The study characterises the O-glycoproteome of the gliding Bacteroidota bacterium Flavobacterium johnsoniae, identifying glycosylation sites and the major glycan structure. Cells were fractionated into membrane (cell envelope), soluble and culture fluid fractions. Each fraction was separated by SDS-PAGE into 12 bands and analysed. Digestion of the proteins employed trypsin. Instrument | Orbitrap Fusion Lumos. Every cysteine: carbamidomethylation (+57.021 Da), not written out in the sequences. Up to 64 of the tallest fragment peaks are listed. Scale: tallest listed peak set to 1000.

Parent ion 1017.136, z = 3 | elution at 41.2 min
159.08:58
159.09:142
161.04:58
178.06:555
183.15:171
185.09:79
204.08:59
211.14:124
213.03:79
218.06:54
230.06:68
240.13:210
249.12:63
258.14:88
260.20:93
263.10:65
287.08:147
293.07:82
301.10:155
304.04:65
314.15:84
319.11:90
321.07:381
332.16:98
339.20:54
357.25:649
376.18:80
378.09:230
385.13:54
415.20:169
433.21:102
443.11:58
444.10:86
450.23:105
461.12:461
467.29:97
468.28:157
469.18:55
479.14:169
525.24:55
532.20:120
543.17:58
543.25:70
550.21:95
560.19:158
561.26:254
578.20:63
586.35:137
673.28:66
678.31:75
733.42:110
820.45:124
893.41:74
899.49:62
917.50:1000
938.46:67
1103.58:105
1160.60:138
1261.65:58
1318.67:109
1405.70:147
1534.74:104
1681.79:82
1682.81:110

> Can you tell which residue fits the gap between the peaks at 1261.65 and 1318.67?
Observed 57.02, residue mass 57.02, matched to glycine (G).

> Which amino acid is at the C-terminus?
It is lysine (K).

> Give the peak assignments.
260.20 y2 +IK | 357.25 y3 +P | 586.35 y5 +TQ | 733.42 y6 +F | 820.45 y7 +S | 917.50 y8 +P | 1103.58 y9 +W | 1160.60 y10 +G | 1261.65 y11 +T | 1318.67 y12 +G | 1405.70 y13 +S | 1534.74 y14 +E | 321.07 b2 +CC | 378.09 b3 +G | 479.14 b4 +T | 578.20 b5 +V | 467.29 y4-H2O | 468.28 y4-NH3 | 899.49 y8-H2O | 461.12 b4-H2O | 560.19 b5-H2O | 673.28 b6-H2O | 293.07 a2 | 550.21 a5 | 159.08 internal-GT | 183.15 internal-PI-CO | 185.09 internal-PS | 211.14 internal-PI | 218.06 internal-CG | 240.13 internal-EK-H2O | 249.12 internal-FT | 258.14 internal-EK | 263.10 internal-FD | 301.10 internal-CGT-H2O | 314.15 internal-PSF-H2O | 319.11 internal-CGT | 332.16 internal-PSF | 339.20 internal-QPI | 376.18 internal-LFD | 433.21 internal-PSFT | 561.26 internal-PSFTQ | 159.09 imm(W)

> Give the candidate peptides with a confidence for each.
CCGTVLFDASEKFESGTGWPSFTQPIK - near certain, 99%

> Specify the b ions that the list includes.
b2, b3, b4 and b5.